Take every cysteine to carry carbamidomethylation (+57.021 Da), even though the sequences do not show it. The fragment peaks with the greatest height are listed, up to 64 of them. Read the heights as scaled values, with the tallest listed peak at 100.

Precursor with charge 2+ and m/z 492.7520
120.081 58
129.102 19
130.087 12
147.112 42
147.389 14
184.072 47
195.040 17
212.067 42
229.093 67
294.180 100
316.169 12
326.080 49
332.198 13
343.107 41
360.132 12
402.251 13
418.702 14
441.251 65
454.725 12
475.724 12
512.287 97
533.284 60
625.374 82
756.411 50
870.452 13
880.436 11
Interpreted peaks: [(147.112, "y1 +K"), (294.180, "y2 +F"), (441.251, "y3 +F"), (512.287, "y4 +A"), (625.374, "y5 +L"), (756.411, "y6 +M"), (870.452, "y7 +N"), (229.093, "b2 +NN"), (360.132, "b3 +M"), (129.102, "y1-H2O"), (130.087, "y1-NH3"), (212.067, "b2-NH3"), (343.107, "b3-NH3"), (316.169, "internal MLA"), (332.198, "internal LAF"), (120.081, "immonium F")]
Candidate: NNMLAFFK
How sure: 99%
Other candidates: none in contention
Chemical formula: C46H69N11O11S
Monoisotopic mass: 983.4899 Da
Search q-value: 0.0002
Protein match: uS12 prolyl 3-hydroxylase (LOC113500247, A0A7E5W7Z7)
Protein positions: 329-336
Species: Trichoplusia ni
Residues whose order the peaks leave open: none

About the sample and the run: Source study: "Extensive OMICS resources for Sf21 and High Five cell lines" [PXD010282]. The study's record names Spodoptera frugiperda and Trichoplusia ni. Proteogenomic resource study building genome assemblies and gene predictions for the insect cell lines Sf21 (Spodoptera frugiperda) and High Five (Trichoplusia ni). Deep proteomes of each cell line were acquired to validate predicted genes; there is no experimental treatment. Sample conditions: strain: High Five; material: cells; extract: tryptic peptides, high pH reversed-phase prefractionated; method: MaxQuant Andromeda peak list, HCD FTMS. Proteolysis was carried out with trypsin. Fragments with a clear isotope pattern were recalculated as singly charged ions.